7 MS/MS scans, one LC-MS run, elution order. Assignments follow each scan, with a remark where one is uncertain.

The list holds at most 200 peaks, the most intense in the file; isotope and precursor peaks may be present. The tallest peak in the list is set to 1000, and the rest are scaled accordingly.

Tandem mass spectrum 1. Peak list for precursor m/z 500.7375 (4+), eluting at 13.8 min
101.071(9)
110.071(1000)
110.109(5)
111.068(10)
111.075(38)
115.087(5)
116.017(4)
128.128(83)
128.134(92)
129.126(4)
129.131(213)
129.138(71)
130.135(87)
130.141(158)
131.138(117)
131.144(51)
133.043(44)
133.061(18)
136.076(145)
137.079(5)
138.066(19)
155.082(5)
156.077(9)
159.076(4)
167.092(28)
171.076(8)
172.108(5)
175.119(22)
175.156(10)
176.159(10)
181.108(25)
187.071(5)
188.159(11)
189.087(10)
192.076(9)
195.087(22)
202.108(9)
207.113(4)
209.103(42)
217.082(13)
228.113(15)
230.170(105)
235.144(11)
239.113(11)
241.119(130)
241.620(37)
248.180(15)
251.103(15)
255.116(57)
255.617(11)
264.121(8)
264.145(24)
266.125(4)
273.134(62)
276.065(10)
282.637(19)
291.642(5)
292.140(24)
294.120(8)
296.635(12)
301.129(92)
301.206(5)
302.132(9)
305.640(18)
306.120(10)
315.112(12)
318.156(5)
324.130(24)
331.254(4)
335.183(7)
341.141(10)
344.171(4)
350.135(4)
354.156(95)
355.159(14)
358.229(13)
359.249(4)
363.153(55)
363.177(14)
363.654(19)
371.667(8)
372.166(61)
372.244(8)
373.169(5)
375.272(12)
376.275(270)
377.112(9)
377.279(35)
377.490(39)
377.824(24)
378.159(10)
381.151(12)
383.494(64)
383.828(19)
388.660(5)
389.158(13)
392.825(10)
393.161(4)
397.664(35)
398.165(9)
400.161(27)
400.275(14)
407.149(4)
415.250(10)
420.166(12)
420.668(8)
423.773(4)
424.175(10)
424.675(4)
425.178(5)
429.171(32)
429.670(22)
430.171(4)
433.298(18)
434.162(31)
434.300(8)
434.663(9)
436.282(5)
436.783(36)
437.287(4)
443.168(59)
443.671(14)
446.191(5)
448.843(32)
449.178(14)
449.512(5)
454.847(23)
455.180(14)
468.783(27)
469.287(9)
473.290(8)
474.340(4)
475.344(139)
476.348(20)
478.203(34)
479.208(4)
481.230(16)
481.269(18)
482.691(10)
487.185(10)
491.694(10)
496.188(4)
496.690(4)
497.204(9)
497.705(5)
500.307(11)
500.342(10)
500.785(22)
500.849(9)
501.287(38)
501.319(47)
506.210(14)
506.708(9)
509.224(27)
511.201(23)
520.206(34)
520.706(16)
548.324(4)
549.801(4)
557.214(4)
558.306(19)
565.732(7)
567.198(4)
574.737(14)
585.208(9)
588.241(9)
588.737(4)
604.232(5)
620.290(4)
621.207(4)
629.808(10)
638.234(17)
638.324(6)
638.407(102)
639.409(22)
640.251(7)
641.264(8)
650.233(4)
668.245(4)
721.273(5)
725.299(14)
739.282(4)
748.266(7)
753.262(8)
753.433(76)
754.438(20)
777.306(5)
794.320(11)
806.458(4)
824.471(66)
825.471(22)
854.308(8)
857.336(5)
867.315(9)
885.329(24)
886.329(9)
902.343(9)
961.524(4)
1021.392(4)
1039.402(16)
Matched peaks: no assignments
Shortlist: unassigned

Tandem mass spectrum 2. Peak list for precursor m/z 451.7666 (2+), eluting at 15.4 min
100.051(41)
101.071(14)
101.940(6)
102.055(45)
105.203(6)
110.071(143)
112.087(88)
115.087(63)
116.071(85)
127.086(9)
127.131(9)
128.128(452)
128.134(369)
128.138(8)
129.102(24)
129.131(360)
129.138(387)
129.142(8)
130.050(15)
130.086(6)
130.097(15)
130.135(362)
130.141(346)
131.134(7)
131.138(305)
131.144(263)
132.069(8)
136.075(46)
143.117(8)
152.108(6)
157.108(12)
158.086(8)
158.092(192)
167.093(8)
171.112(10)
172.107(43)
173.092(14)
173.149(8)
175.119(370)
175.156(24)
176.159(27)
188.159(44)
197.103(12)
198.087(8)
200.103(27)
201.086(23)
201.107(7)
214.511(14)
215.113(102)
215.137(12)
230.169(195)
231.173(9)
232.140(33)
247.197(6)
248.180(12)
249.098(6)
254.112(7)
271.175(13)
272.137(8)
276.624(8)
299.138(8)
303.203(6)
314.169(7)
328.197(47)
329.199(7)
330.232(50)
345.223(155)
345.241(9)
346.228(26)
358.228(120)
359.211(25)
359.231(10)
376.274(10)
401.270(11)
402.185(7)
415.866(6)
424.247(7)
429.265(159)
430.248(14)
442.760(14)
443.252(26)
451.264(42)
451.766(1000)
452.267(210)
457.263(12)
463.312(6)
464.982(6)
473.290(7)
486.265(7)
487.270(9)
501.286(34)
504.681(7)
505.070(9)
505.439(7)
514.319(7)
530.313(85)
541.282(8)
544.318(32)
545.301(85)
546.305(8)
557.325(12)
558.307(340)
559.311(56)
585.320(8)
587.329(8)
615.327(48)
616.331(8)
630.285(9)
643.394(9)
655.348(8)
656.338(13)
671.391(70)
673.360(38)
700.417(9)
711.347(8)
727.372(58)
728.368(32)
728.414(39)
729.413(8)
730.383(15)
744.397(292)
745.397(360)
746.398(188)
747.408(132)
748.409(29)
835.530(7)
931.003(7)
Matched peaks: no assignments
Shortlist: unassigned

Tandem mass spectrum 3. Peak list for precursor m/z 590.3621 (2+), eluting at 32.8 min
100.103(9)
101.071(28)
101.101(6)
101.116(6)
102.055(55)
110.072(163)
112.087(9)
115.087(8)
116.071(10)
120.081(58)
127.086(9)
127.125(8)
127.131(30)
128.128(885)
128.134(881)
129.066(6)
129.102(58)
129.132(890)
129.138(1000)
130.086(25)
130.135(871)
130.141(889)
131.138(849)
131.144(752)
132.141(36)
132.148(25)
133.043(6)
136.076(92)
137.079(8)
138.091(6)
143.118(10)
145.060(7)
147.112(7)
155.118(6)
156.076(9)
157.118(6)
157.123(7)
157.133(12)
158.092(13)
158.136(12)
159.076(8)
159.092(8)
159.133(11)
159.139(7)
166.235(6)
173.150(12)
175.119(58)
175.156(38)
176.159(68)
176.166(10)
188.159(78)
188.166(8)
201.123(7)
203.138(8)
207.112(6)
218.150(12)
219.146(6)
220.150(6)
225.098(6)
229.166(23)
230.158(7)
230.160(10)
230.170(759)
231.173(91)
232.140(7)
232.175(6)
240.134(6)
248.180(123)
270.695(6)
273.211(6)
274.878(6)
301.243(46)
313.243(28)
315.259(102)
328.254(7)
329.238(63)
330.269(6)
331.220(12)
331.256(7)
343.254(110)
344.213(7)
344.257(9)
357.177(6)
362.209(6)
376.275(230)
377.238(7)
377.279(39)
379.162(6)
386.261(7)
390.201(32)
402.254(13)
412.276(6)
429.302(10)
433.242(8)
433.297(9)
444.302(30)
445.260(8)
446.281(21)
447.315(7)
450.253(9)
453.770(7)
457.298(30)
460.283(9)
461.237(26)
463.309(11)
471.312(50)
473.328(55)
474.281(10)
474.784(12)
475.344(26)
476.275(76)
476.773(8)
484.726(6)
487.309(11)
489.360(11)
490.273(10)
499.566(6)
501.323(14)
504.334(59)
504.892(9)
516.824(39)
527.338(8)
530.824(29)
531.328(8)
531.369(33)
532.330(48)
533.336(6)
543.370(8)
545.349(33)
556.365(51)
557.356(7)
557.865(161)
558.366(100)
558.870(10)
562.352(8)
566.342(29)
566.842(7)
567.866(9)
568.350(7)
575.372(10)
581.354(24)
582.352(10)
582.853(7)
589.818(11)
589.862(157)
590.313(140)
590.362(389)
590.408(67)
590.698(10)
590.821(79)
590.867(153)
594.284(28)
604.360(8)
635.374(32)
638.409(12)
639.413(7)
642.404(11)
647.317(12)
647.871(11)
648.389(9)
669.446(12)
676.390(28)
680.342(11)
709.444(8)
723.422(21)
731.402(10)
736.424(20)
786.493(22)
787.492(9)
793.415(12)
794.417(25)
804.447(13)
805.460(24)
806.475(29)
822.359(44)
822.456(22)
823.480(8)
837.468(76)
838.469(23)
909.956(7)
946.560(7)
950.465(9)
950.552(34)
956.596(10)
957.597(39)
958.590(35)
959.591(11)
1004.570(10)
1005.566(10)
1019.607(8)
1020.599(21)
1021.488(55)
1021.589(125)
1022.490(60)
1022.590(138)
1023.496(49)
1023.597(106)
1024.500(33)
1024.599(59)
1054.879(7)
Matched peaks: no assignments
Shortlist: unidentified

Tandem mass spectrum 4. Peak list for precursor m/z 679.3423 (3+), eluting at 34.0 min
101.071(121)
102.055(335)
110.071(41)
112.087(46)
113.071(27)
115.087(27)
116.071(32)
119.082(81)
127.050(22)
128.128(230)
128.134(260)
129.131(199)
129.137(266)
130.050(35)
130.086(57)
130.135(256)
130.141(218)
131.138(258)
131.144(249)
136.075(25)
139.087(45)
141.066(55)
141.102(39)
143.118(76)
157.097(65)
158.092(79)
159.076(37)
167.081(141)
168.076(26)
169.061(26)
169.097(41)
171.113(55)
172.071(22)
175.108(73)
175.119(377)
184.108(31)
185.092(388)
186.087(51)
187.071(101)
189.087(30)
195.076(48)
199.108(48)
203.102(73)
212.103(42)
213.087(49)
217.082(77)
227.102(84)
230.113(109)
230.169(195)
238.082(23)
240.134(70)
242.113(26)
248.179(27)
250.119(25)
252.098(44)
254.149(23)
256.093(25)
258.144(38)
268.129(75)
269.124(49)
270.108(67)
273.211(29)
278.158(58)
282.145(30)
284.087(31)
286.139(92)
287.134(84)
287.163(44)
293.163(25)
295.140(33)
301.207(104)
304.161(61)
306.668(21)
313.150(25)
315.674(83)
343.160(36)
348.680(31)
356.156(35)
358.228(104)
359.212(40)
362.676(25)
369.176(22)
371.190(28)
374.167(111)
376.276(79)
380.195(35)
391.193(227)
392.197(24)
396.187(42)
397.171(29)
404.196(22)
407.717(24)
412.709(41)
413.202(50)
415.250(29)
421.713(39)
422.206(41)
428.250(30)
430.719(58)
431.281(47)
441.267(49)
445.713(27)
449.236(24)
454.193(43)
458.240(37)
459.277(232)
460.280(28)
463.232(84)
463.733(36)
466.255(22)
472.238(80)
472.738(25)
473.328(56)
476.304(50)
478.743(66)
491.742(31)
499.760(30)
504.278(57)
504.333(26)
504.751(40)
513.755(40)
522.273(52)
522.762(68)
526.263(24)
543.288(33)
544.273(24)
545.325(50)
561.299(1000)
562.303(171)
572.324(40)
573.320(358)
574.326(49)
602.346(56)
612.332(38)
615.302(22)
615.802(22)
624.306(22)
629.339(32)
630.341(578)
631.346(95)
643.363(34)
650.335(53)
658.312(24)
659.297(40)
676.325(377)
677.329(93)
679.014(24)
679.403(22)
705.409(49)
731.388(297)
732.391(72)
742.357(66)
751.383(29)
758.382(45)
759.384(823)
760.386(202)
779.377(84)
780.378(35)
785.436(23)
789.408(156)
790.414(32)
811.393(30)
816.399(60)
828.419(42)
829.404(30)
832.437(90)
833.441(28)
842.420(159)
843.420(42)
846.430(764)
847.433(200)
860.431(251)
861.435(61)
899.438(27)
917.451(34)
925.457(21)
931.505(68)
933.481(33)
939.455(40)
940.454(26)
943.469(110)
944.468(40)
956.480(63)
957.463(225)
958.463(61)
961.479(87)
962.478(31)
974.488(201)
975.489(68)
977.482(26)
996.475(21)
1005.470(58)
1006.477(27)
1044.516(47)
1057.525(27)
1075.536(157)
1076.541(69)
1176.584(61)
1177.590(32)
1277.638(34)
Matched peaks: no assignments
Shortlist: no confident match

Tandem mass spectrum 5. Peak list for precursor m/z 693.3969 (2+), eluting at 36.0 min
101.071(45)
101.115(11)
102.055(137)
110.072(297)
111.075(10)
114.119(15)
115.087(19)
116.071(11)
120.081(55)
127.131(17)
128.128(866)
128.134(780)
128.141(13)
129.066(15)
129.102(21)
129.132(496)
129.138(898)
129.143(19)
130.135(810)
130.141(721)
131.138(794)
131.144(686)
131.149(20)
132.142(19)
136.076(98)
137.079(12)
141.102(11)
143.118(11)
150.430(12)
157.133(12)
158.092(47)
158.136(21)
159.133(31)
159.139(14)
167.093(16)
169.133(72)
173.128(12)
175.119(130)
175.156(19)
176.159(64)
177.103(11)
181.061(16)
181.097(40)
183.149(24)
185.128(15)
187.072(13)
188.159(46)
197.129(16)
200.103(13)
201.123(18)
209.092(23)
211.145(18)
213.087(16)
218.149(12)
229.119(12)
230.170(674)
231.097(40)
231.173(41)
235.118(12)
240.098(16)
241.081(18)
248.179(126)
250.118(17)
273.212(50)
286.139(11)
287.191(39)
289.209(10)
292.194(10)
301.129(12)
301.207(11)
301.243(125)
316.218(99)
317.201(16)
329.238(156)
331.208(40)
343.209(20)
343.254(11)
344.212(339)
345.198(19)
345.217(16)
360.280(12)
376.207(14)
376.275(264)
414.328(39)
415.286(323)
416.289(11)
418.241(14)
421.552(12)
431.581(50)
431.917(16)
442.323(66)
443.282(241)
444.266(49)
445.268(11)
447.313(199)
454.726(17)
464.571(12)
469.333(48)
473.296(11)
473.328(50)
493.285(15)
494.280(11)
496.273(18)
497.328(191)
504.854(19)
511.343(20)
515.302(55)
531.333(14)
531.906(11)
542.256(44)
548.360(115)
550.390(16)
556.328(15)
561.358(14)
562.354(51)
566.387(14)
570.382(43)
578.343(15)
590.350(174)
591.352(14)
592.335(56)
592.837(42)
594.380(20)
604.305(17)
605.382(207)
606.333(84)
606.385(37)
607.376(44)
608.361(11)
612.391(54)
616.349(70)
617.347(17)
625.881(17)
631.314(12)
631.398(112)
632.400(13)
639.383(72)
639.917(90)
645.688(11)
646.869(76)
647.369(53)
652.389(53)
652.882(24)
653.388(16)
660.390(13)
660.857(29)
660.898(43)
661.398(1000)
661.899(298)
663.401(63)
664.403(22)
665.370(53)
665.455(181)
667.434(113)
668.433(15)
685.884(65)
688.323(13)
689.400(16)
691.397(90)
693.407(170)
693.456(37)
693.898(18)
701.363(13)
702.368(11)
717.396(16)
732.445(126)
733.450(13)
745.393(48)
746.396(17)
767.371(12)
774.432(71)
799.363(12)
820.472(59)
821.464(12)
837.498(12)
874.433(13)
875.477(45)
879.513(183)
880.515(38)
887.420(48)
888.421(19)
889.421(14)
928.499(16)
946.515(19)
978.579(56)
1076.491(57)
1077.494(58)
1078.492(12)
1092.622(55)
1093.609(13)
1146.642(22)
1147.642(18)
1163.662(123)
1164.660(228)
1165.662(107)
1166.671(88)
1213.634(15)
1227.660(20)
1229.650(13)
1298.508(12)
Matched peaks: 376.28 y(1); 447.31 y(2); 548.36 y(3); 344.21 b(1); 443.28 b(2); 590.35 b(3); 691.40 b(4); 531.33 y(3)-NH3; 631.40 y(4)-CH4SO; 732.45 y(5)-CH4SO; 879.51 y(6)-CH4SO; 978.58 y(7)-CH4SO; 774.43 b(5)-CH4SO; 875.48 b(6)-CH4SO; 946.52 b(7)-CH4SO; 316.22 a(1); 415.29 a(2); 562.35 a(3); 663.40 a(4); 661.40 parent-CH4SO++; 120.08 imm. F; 230.17 whole tag; 127.13 reporter ion; 128.13 reporter ion; 128.13 reporter ion; 128.14 reporter ion; 129.13 reporter ion; 129.14 reporter ion; 129.14 reporter ion; 130.14 reporter ion; 130.14 reporter ion; 131.14 reporter ion; 131.14 reporter ion; 131.15 reporter ion; 132.14 reporter ion iso1; 231.17 whole tag iso1; 345.22 b(1) iso1; 416.29 a(2) iso1; 591.35 b(3) iso1; 632.40 y(4)-CH4SO iso1; 661.90 parent-CH4SO++ iso1; 664.40 a(4) iso1; 733.45 y(5)-CH4SO iso1; 880.52 y(6)-CH4SO iso1
Shortlist:
1. (tmt)-NVFTM(ox)TAK(tmt), probable
From protein: Small ribosomal subunit protein uS5m (MRPS5, P82675)
Protein positions: 227-234

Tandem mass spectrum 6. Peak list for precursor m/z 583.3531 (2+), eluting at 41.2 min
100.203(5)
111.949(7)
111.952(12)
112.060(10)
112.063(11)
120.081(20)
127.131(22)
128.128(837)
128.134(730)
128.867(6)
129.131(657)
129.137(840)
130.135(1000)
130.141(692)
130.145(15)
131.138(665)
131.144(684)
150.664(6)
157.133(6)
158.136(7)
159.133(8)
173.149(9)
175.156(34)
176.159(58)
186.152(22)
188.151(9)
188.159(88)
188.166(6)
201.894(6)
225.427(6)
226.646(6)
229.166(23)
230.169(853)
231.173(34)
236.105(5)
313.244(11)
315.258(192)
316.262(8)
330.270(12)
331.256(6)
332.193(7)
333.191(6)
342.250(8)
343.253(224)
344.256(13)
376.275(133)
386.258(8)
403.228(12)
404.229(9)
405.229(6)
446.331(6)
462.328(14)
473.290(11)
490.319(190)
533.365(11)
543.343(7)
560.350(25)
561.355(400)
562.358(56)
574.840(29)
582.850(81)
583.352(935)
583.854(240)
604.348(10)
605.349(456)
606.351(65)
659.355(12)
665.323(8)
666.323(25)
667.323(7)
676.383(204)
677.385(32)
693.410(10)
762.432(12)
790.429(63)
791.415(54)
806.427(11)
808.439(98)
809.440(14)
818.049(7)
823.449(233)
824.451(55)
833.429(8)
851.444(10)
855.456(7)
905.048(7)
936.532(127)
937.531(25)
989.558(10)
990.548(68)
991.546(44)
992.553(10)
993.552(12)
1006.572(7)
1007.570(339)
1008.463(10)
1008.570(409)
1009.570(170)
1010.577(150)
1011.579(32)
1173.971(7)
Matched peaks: no assignments
Shortlist: unknown

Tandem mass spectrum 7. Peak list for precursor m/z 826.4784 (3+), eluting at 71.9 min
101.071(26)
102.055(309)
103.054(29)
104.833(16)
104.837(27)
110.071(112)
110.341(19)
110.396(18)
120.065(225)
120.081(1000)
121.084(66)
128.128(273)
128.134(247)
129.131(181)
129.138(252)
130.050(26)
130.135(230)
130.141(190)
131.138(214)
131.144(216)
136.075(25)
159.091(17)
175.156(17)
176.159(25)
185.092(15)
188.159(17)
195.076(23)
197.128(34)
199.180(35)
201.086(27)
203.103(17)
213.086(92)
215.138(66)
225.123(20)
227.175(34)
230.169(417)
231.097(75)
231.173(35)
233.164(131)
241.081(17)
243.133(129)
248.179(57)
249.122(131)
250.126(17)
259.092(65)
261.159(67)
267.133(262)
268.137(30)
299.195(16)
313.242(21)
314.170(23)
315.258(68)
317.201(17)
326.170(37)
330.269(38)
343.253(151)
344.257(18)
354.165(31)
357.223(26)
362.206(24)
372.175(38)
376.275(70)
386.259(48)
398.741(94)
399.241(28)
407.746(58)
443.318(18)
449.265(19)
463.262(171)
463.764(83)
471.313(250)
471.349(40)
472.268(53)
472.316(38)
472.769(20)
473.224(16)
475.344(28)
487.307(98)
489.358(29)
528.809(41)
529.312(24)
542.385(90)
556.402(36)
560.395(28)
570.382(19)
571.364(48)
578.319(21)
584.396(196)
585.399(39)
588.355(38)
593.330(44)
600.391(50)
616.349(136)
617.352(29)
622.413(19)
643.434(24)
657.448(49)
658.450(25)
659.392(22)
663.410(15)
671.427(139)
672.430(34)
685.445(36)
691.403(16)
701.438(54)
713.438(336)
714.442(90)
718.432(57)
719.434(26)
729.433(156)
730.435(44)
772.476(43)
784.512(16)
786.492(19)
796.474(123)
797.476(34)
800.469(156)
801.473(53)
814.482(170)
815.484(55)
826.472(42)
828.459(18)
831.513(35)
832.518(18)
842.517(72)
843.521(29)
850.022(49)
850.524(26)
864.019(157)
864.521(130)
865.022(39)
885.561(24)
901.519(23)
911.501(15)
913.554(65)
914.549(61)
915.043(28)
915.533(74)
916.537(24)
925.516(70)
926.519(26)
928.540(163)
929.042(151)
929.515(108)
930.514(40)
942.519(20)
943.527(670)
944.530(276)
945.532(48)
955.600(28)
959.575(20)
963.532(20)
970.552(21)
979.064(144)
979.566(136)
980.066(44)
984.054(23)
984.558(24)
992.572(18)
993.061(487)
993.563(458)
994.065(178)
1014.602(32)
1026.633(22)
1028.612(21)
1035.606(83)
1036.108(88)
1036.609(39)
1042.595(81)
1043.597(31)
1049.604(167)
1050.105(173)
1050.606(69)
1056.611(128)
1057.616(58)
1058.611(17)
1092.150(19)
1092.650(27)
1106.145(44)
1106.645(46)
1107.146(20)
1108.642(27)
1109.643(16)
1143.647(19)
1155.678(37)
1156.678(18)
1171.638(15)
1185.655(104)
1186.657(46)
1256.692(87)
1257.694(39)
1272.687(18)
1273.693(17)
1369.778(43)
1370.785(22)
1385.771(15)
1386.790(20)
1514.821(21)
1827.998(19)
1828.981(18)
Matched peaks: no assignments
Shortlist: not identified

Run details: Taxonomy: Homo sapiens. Cells lysed in RapiGest/HEPES, reduced (DTT), alkylated (iodoacetamide), two-step trypsin digestion, iST desalting, TMT-10plex labelling, high-pH reversed-phase fractionation; nanoLC C18 on Q Exactive Plus, DDA top-10. Experimental condition: strain: A549; material: cells; time: 3 days after transfection; medium: DMEM with 10% fetal calf serum; mixed conditions: siControl and siKMT9alpha knock-down, 4 replicates each. Protease used: trypsin. The fragments were produced by HCD.